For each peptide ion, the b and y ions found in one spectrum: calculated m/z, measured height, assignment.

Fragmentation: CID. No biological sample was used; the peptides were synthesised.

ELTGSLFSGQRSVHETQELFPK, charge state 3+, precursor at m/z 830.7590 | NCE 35
244.166 10 y2
344.182 1 b3
391.234 8 y3
488.235 4 b5
496.258 1 y8^2
504.318 11 y4
564.788 35 y9^2
588.804 2 b11^2
601.319 5 b6
614.322 6 y10^2
632.320 2 b12^2
633.361 6 y5
657.838 5 y11^2
681.854 7 b13^2
735.889 10 y12^2
748.388 7 b7
750.384 71 b14^2
761.419 5 y6
799.918 23 y13^2
814.905 14 b15^2
862.467 17 y7
865.429 6 b16^2
871.945 58 y15^2
892.441 2 b9
929.458 8 b17^2
945.479 89 y16^2
991.509 14 y8
993.979 17 b18^2
1002.021 42 y17^2
1020.500 4 b10
1045.537 28 y18^2
1050.521 25 b19^2
1074.048 52 y19^2
1124.572 100 y20^2
1128.568 18 y9
1172.582 6 b21^2
1176.601 2 b11
1227.637 2 y10
1263.633 1 b12
1314.669 2 y11
1362.701 7 b13
1499.760 2 b14

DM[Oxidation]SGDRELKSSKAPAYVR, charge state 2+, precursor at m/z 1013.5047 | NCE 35
605.341 5 y5
676.378 4 y6
752.933 67 y13^2
804.473 2 y7
807.294 1 b7
810.447 1 y14^2
882.474 3 y16^2
891.505 3 y8
926.449 5 b17^2
955.991 100 y17^2
978.537 4 y9
1048.473 1 b9
1106.632 2 y10
1219.716 4 y11
1348.758 4 y12
1350.632 2 b12
1421.669 1 b13
1851.891 2 b17

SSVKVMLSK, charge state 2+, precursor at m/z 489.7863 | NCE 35
147.113 9 y1
175.071 6 b2
234.145 22 y2
274.140 2 b3
347.229 15 y3
353.220 9 y6^2
373.217 2 b7^2
402.754 52 y7^2
416.733 2 b8^2
446.270 32 y8^2
478.269 36 y4
501.303 14 b5
577.338 100 y5
632.344 16 b6
705.433 77 y6
745.428 34 b7
804.501 28 y7
832.460 21 b8

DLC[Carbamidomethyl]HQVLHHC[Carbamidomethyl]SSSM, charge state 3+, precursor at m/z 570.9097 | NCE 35
229.118 3 b2
237.090 13 y2
324.122 2 y3
389.149 2 b3
433.713 2 b7^2
502.243 3 b8^2
526.208 5 b4
529.231 3 y9^2
593.261 2 y10^2
650.787 15 b10^2
654.266 3 b5
661.790 15 y11^2
694.303 33 b11^2
708.244 3 y6
737.819 48 b12^2
741.805 45 y12^2
753.335 5 b6
781.335 100 b13^2
845.303 5 y7
866.419 3 b7
1003.478 3 b8

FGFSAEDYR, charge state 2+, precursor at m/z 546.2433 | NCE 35
175.119 2 y1
205.097 14 b2
338.182 81 y2
352.166 20 b3
439.198 16 b4
444.198 34 y7^2
453.209 18 y3
472.709 1 y8^2
510.235 16 b5
582.252 47 y4
639.277 5 b6
653.289 59 y5
740.321 100 y6
754.304 55 b7
887.389 33 y7
917.368 3 b8
944.411 19 y8

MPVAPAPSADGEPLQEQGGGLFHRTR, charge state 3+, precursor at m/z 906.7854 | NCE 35
328.169 3 b3
399.206 5 b4
567.296 2 b6
798.424 12 y14^2
862.945 2 y15^2
891.456 13 y16^2
937.445 1 b10
948.969 1 y17^2
984.488 2 y18^2
1076.530 22 y20^2
1112.049 4 y21^2
1160.575 100 y22^2
1196.094 17 y23^2
1245.628 8 y24^2
1294.154 3 y25^2

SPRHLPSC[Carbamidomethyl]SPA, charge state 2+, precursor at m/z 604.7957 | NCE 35
187.108 12 y2
274.140 8 y3
341.193 3 b3
388.214 5 b7^2
434.170 9 y4
468.229 5 b8^2
478.252 16 b4
511.745 32 b9^2
512.753 5 y9^2
521.202 3 y5
560.272 31 b10^2
561.280 7 y10^2
591.336 100 b5
618.255 75 y6
688.389 5 b6
731.339 8 y7
775.421 5 b7
868.398 4 y8
935.452 9 b8
1022.484 24 b9

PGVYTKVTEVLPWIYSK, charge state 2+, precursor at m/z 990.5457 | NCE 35
397.208 22 y3
417.213 6 b4
488.261 2 b9^2
510.292 9 y4
518.261 7 b5
642.864 2 b12^2
646.356 19 b6
667.871 1 y11^2
696.372 3 y5
731.919 2 y12^2
735.903 6 b13^2
745.424 21 b7
782.443 3 y13^2
792.445 6 b14^2
793.424 100 y6
846.472 14 b8
863.974 13 y14^2
873.977 7 b15^2
906.508 50 y7
913.509 6 y15^2
917.493 9 b16^2
942.019 7 y16^2
975.515 22 b9
1005.577 22 y8
1074.583 47 b10
1134.619 23 y9
1187.667 90 b11
1235.667 75 y10
1284.720 3 b12
1334.735 53 y11
1462.830 17 y12
1470.799 7 b13
1563.878 12 y13
1583.883 23 b14
1726.941 2 y14
1746.947 5 b15